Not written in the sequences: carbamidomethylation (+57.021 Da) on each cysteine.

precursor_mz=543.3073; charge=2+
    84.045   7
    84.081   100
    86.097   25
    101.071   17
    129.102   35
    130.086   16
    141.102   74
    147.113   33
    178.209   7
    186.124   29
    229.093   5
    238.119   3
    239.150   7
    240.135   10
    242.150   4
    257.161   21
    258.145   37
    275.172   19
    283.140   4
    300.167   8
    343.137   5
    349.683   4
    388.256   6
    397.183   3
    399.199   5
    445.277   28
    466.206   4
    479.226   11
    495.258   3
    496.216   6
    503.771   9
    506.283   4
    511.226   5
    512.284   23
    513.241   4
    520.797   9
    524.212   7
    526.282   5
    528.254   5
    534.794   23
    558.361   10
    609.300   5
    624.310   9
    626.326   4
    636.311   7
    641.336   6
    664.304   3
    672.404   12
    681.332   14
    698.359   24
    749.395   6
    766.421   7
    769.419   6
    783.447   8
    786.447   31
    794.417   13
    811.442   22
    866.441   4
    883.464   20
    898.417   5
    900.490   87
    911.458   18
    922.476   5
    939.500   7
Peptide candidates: unidentified
Observed mass: 1084.600 Da

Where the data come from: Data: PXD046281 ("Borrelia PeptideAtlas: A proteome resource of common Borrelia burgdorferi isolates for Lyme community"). Derived from Borreliella burgdorferi. The sample: run type: fraction series; strain: B31-5A4; extract: total proteome, high pH reversed-phase fractionation; fraction: fraction 1.